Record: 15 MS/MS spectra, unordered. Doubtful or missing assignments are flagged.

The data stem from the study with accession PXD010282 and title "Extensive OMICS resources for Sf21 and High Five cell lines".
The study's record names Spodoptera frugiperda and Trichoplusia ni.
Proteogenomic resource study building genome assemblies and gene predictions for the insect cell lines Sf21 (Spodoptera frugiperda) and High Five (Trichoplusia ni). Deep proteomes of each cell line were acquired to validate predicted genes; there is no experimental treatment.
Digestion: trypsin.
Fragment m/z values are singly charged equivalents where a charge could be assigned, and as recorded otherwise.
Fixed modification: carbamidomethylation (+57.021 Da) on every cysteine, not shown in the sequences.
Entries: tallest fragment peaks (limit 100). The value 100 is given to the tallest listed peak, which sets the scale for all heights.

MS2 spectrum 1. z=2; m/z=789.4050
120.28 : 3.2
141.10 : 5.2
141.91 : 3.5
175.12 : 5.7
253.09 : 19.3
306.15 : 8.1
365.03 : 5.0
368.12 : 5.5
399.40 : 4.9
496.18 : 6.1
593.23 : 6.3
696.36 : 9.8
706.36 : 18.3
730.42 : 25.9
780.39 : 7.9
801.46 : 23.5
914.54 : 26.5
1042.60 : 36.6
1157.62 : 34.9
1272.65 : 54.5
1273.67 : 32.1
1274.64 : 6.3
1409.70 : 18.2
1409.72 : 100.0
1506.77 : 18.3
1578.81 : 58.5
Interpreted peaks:
mz,ion
141.10,a2
175.12,y1
253.09,int(HD)
306.15,b3
368.12,int(HDD)
593.23,b6
696.36,y14-H2O²⁺
730.42,y7
801.46,y8
914.54,y9
1042.60,y11
1157.62,y12
1272.65,y13
1409.72,y14
1506.77,y15
Matches:
1. APHDDGALAGQTGVLR - firm
Molecular formula: C66H108N22O23
Mass error: -0.2 ppm
Backbone bonds with an ion: 10 of 15
Neutral mass: 1576.795 Da

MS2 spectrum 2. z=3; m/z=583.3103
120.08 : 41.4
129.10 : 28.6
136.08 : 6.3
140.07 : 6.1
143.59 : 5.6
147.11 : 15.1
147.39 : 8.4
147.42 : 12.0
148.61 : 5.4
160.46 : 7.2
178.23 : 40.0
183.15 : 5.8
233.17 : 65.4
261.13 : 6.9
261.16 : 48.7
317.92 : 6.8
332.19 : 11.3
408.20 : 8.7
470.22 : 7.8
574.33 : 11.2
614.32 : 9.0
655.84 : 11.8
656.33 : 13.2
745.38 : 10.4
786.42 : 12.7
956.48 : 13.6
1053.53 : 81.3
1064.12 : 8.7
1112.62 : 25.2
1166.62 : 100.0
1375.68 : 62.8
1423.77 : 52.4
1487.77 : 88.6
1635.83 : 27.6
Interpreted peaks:
mz,ion
120.08,imm F
129.10,y1-H2O
147.11,y1
233.17,a2
261.16,b2
332.19,y3
408.20,int(FIM[Oxidation])
614.32,y12²⁺
1112.62,y11
1423.77,y14-CH4SO
1487.77,b14
Matches:
1. LFIM[Oxidation]DARPTANAVANK - good
Molecular formula: C76H126N22O23S
Mass error: +0.2 ppm
Backbone bonds with an ion: 6 of 15
Neutral mass: 1746.909 Da

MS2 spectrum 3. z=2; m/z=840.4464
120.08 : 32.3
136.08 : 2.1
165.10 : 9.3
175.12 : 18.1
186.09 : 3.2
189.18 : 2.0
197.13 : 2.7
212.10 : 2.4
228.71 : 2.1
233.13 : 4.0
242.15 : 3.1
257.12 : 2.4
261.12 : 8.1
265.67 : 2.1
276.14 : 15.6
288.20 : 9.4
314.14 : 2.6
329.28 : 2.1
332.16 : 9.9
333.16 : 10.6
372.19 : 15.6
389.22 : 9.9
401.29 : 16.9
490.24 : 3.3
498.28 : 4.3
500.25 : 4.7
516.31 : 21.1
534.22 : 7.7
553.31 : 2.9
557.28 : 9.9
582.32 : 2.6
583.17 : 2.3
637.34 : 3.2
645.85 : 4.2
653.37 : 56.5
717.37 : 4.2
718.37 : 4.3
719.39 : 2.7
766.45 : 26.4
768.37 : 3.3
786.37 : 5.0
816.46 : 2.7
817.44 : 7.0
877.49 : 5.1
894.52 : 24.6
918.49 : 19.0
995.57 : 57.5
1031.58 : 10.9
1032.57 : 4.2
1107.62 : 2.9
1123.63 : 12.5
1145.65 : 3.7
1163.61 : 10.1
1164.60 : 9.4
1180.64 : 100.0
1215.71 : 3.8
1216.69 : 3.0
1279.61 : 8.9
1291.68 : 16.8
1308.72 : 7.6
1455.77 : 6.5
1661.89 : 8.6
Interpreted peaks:
mz,ion
120.08,imm F
175.12,y1
186.09,int(QG)
197.13,a2
242.15,int(QI)
276.14,int(FQ)
288.20,y2
372.19,b3
389.22,int(IFQ)
401.29,y3
498.28,y8²⁺
500.25,b4
516.31,y4
553.31,y9-H2O²⁺
557.28,b5
582.32,y10-NH3²⁺
645.85,y11-H2O²⁺
653.37,y5
719.39,y12-H2O²⁺
766.45,y6
768.37,b7-H2O
786.37,b7
877.49,y7-NH3
894.52,y7
995.57,y8
1123.63,y9
1163.61,y10-NH3
1164.60,b10
1180.64,y10
1279.61,b11
1291.68,y11-NH3
1308.72,y11
1455.77,y12
Matches:
1. [Gln->pyro-Glu]-QIFQGQTQIHDILR - firm
Molecular formula: C75H118N22O22
Mass error: -0.5 ppm
Backbone bonds with an ion: 12 of 13
Neutral mass: 1678.878 Da

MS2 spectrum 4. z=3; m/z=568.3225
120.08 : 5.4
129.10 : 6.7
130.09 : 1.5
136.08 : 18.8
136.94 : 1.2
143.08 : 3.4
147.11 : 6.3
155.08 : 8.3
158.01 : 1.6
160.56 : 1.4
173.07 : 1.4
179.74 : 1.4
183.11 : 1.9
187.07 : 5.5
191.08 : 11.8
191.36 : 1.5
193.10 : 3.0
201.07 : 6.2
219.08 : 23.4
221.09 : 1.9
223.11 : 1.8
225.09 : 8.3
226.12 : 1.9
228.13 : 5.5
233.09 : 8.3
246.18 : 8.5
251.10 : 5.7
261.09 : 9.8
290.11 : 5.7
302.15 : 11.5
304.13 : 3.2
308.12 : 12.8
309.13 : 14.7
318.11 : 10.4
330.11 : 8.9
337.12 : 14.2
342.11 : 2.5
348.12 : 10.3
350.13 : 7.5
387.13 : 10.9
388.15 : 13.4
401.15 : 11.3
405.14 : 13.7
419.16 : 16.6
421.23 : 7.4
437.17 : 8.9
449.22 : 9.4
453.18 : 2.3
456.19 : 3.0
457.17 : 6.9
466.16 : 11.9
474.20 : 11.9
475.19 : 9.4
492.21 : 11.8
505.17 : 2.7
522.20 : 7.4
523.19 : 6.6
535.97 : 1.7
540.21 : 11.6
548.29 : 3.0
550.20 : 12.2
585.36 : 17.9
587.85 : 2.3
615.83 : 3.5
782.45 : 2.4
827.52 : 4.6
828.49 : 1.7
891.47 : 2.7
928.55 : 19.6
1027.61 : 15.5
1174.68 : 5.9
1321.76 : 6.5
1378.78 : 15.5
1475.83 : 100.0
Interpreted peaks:
mz,ion
120.08,imm F
129.10,y1-H2O
130.09,y1-NH3
147.11,y1
228.13,b3
246.18,y2
302.15,int(PGF)
449.22,int(PGFF)
548.29,int(PGFFV)
585.36,y5
587.85,y10²⁺
928.55,y8
1027.61,y9
1174.68,y10
1321.76,y11
1378.78,y12
1475.83,y13
Matches:
1. AGVPGFFVTNKPIEVK - firm
Molecular formula: C81H127N19O21
Mass error: +0.2 ppm
Backbone bonds with an ion: 9 of 15
Neutral mass: 1701.946 Da

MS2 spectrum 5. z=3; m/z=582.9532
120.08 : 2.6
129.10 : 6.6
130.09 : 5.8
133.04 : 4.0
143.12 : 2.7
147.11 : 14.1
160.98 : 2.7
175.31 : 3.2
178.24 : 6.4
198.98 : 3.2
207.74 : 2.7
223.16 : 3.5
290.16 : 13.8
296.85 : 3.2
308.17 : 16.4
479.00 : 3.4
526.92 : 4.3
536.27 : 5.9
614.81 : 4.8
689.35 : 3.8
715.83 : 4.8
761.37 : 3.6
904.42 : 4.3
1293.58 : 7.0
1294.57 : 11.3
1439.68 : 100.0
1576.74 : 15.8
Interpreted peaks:
mz,ion
120.08,imm F
129.10,y1-H2O
130.09,y1-NH3
143.12,a2
147.11,y1
290.16,b3-H2O
308.17,b3
536.27,y4
1439.68,y12
1576.74,y13
Matches:
1. GIHPDDSFSRVPYEK - good
Molecular formula: C78H115N21O25
Mass error: +0.3 ppm
Backbone bonds with an ion: 4 of 14
Neutral mass: 1745.838 Da

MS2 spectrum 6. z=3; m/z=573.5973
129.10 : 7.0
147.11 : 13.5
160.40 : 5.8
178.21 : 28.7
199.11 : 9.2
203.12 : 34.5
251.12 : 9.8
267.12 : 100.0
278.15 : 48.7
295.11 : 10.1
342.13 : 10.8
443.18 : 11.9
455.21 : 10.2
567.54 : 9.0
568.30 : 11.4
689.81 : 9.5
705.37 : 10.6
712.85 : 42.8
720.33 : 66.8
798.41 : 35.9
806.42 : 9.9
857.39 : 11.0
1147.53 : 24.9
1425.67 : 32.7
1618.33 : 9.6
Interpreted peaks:
mz,ion
129.10,y1-H2O
147.11,y1
199.11,int(PT)
267.12,a2
278.15,y2
295.11,b2
342.13,int(PED)
455.21,int(PEDL)
568.30,int(PEDLL)
712.85,y12²⁺
720.33,y6
798.41,b7-CH4SO
857.39,y7
Matches:
1. M[Oxidation]FPEDLLHPTEDMK - good
Molecular formula: C75H115N17O25S2
Mass error: +0.5 ppm
Backbone bonds with an ion: 5 of 13
Neutral mass: 1717.770 Da

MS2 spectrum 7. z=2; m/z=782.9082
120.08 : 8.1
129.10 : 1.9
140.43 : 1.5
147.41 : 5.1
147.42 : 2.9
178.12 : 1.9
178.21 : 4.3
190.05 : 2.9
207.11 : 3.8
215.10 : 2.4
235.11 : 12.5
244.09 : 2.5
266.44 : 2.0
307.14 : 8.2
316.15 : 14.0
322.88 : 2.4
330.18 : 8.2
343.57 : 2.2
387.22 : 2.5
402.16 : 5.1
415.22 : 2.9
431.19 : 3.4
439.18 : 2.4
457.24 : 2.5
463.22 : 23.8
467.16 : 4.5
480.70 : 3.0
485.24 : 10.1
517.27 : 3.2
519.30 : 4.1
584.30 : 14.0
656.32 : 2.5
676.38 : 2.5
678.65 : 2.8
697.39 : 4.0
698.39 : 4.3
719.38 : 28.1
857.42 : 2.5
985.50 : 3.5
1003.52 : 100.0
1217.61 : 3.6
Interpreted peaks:
mz,ion
120.08,imm F
129.10,y1-H2O
207.11,a2
215.10,int(DV)
235.11,b2
307.14,y2
316.15,int(SLD)
330.18,b3-H2O
415.22,int(SLDV)
463.22,b4
485.24,int(PGSSGV)
519.30,y4
985.50,y10-H2O
1003.52,y10
1217.61,y12
Matches:
1. FSLDVPGSSGVVLCK - tentative
2. FSLDVPGSSGVVICK - tentative
Neutral mass: 1563.802 Da

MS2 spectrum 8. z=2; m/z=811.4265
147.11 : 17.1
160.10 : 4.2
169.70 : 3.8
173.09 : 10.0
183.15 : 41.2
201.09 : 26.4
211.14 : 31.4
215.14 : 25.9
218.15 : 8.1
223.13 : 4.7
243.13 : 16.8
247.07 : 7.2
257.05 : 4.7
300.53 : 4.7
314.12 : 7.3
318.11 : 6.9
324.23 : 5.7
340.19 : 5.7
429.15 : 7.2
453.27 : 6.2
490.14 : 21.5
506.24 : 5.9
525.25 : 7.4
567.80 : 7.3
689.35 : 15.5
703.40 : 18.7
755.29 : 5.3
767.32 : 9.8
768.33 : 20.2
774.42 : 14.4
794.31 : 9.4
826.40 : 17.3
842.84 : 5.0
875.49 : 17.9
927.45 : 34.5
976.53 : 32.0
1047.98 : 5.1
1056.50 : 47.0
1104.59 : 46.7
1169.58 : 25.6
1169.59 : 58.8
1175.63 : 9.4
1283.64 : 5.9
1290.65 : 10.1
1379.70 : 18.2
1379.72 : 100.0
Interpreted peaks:
mz,ion
147.11,y1
215.14,a2
218.15,y2
243.13,b2
324.23,int(PII)
340.19,b3
453.27,b4
689.35,y6
826.40,y7
927.45,y8
1056.50,y9
1169.58,y10
1379.72,y12
Matches:
1. LEPIIETHEDNLAK - firm
Molecular formula: C71H116N18O25
Mass error: +1.6 ppm
Backbone bonds with an ion: 9 of 13
Neutral mass: 1620.838 Da

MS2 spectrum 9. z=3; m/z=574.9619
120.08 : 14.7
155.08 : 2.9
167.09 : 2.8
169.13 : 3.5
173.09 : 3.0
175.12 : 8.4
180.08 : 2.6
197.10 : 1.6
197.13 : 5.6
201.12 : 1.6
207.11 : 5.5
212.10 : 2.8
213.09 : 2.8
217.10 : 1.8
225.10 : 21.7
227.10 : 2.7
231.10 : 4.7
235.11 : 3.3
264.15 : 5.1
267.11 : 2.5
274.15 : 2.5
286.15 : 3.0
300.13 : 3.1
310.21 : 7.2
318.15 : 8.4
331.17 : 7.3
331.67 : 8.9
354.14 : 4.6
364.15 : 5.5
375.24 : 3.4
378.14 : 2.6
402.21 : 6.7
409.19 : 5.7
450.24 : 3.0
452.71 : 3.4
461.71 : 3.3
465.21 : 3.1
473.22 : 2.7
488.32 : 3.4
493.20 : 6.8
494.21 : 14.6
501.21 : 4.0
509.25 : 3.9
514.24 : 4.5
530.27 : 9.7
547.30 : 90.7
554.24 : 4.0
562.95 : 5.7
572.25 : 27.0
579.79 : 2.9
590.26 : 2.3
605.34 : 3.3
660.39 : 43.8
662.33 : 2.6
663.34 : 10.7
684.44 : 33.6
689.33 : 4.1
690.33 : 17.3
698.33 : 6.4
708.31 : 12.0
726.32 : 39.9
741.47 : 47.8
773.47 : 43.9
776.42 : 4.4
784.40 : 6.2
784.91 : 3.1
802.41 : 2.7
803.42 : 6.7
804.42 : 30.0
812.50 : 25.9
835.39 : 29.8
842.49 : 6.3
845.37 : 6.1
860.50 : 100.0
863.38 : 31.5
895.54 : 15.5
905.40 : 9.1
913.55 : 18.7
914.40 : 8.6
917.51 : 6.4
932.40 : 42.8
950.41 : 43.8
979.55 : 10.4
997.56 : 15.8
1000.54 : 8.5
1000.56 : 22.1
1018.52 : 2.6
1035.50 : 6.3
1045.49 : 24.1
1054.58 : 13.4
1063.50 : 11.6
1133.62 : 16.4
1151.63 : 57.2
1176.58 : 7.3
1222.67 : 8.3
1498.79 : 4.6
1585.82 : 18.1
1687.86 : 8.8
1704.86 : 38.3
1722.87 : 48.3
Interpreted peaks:
mz,ion
120.08,imm F
155.08,int(PG)
175.12,y1
197.10,a2
201.12,int(SL)
225.10,b2
274.15,y4²⁺
286.15,y2-NH3
354.14,b3
364.15,int(SEF)
450.24,y3
473.22,a4
501.21,b4
530.27,y4-NH3
547.30,y4
554.24,b5-H2O
572.25,b5
579.79,b11-H2O²⁺
605.34,int(PGHSLL)
660.39,y5
698.33,a7
708.31,b7-H2O
726.32,b7
773.47,y6
784.40,y14-H2O²⁺
835.39,a8
842.49,y7-H2O
845.37,b8-H2O
860.50,y7
863.38,b8
932.40,b9-H2O
950.41,b9
979.55,y8-H2O
997.56,y8
1035.50,a10
1045.49,b10-H2O
1054.58,y9
1063.50,b10
1133.62,y10-H2O
1151.63,y10
1176.58,b11
1222.67,y11
1498.79,y13
1585.82,y14
1722.87,prec
Matches:
1. HSEFAPGHSLLPFQR - firm
Molecular formula: C79H115N23O21
Mass error: +0.0 ppm
Backbone bonds with an ion: 13 of 14
Neutral mass: 1721.864 Da

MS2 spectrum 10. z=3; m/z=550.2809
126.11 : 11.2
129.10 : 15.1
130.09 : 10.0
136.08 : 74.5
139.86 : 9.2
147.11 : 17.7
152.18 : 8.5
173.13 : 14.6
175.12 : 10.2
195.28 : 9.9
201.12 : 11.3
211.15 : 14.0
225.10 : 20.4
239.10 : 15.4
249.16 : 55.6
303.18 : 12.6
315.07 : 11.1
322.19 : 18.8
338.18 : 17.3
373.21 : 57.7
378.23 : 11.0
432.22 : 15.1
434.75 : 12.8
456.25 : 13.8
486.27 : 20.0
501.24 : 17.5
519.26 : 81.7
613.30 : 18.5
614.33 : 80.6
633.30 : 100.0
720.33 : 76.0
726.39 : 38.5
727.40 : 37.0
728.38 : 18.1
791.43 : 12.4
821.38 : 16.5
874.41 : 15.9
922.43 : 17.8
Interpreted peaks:
mz,ion
136.08,imm Y
173.13,int(LS-CO)
201.12,int(LS)
225.10,int(SH)
249.16,a2
303.18,y2
338.18,int(LSH)
432.22,y3
456.25,b8-H2O²⁺
501.24,b4
519.26,y4
614.33,b5
633.30,y5
720.33,y6
727.40,b6
821.38,y7
922.43,y8
Matches:
1. YLSHILTTSNSERQ - firm
Molecular formula: C70H113N21O25
Mass error: -0.5 ppm
Backbone bonds with an ion: 9 of 13
Neutral mass: 1647.821 Da

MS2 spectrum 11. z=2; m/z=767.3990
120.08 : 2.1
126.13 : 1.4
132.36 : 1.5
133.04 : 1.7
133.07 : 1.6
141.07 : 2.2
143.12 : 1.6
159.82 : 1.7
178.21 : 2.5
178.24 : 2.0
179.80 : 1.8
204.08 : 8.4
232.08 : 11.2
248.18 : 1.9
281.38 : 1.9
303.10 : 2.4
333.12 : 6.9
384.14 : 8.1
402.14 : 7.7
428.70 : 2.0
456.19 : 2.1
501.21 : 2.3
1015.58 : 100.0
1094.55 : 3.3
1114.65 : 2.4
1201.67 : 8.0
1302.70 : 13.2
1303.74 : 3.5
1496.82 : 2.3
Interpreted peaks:
mz,ion
133.04,a1
204.08,a2
232.08,b2
333.12,b3
402.14,b4-H2O
501.21,b5-H2O
1015.58,y8
1114.65,y9
1201.67,y10
1302.70,y11
Matches:
1. CATSVPMWILLSR - good
Molecular formula: C68H112N18O18S2
Mass error: -0.6 ppm
Backbone bonds with an ion: 4 of 12
Neutral mass: 1532.783 Da

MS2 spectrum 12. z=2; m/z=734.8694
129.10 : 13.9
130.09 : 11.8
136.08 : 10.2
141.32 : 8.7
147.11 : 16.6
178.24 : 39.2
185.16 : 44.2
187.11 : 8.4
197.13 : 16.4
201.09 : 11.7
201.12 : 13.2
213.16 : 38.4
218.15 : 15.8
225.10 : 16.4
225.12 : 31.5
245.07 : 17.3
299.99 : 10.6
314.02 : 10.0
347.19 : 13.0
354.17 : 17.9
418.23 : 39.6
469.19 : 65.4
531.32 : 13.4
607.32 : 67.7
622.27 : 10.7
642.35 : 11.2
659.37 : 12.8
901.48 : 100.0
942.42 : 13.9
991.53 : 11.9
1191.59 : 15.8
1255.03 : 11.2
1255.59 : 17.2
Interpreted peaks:
mz,ion
129.10,y1-H2O
130.09,y1-NH3
147.11,y1
197.13,a2
201.09,int(AE)
201.12,y2-NH3
218.15,y2
225.12,b2
245.07,int(ED)
347.19,y3
354.17,b3
418.23,y4
469.19,b4
531.32,y5
659.37,y6
901.48,y8
Matches:
1. [Gln->pyro-Glu]-QLEDVNQQLAEAK - firm
Molecular formula: C62H101N17O24
Mass error: +2.5 ppm
Backbone bonds with an ion: 10 of 12
Neutral mass: 1467.724 Da

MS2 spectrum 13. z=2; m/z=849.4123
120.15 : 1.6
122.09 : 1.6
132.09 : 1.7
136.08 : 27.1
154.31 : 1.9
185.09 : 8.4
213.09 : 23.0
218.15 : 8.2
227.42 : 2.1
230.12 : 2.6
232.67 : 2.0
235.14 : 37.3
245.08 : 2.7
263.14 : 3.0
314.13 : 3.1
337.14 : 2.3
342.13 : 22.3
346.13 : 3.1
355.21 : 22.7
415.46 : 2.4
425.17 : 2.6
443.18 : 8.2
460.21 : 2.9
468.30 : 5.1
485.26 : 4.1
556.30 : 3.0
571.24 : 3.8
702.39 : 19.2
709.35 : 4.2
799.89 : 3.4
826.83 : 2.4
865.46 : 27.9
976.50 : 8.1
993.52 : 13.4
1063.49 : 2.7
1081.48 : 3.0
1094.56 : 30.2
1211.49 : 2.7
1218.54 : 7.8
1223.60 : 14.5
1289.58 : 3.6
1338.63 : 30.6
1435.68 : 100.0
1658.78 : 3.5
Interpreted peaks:
mz,ion
136.08,imm Y
185.09,int(PD-CO)
213.09,int(PD)
218.15,y2
230.12,int(TQ)
235.14,a2
245.08,int(DE)
263.14,b2
342.13,int(PDE)
346.13,int(DET)
355.21,y3
443.18,int(PDET)
468.30,y4
571.24,int(PDETQ)
702.39,y6
709.35,y12-H2O²⁺
799.89,y13²⁺
865.46,y7
976.50,y8-NH3
993.52,y8
1094.56,y9
1223.60,y10
1338.63,y11
1435.68,y12
Matches:
1. VYPDETQYSFIHAK - firm
Molecular formula: C79H112N18O24
Mass error: +0.2 ppm
Backbone bonds with an ion: 11 of 13
Neutral mass: 1696.810 Da

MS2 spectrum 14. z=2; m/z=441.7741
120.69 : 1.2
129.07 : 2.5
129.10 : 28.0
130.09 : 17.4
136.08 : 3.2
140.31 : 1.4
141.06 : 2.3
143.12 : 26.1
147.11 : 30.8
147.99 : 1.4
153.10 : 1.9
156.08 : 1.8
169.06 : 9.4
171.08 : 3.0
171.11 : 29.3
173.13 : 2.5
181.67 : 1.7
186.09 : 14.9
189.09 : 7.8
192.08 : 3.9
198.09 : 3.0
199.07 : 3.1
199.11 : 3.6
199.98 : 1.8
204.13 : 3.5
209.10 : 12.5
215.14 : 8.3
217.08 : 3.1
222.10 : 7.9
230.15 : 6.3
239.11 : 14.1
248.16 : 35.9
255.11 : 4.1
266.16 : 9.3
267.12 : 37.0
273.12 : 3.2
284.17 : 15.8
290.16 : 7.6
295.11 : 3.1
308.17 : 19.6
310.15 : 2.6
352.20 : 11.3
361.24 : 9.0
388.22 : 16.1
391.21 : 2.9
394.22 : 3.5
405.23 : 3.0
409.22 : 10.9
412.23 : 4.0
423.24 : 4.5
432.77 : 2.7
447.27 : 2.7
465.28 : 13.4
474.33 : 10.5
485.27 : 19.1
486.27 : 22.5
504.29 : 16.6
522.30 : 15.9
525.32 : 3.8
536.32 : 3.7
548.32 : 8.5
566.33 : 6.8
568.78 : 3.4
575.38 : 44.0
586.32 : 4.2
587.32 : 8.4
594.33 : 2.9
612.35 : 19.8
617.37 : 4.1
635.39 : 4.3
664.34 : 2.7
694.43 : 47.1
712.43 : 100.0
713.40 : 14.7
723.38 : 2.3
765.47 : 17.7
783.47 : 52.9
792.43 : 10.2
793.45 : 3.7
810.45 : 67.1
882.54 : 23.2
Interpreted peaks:
mz,ion
129.10,y1-H2O
130.09,y1-NH3
143.12,a2
147.11,y1
153.10,b2-H2O
171.11,b2
209.10,int(AH)
215.14,int(TL)
230.15,y2-H2O
239.11,int(HT)
248.16,y2
290.16,b3-H2O
308.17,b3
310.15,int(AHT)
352.20,int(HTL)
361.24,y3
391.21,b4-H2O
409.22,b4
423.24,int(AHTL)
432.77,prec-H2O²⁺
465.28,int(HTLI)
474.33,y4
504.29,b5-H2O
522.30,b5
575.38,y5
617.37,b6-H2O
635.39,b6
694.43,y6-H2O
712.43,y6
765.47,y7-H2O
783.47,y7
882.54,prec
Matches:
1. VAHTLITK - firm
Molecular formula: C40H71N11O11
Mass error: +0.2 ppm
Backbone bonds with an ion: 7 of 7
Neutral mass: 881.534 Da

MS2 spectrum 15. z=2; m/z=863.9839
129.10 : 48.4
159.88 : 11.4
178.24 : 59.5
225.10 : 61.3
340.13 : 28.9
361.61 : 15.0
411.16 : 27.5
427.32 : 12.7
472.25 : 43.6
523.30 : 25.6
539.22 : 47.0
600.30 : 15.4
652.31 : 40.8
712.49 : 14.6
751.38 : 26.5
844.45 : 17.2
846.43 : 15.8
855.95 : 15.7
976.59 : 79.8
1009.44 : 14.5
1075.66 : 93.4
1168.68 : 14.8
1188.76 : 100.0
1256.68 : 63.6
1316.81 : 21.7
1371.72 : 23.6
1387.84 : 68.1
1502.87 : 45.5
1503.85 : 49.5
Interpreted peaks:
mz,ion
225.10,b2
340.13,b3
411.16,b4
523.30,y5
539.22,b5
652.31,b6
751.38,b7
976.59,y9
1075.66,y10
1188.76,y11
1316.81,y12
1387.84,y13
1502.87,y14
Matches:
1. SHDAQLVILNLPGPPR - good
Molecular formula: C77H127N23O22
Mass error: +0.4 ppm
Backbone bonds with an ion: 7 of 15
Neutral mass: 1725.953 Da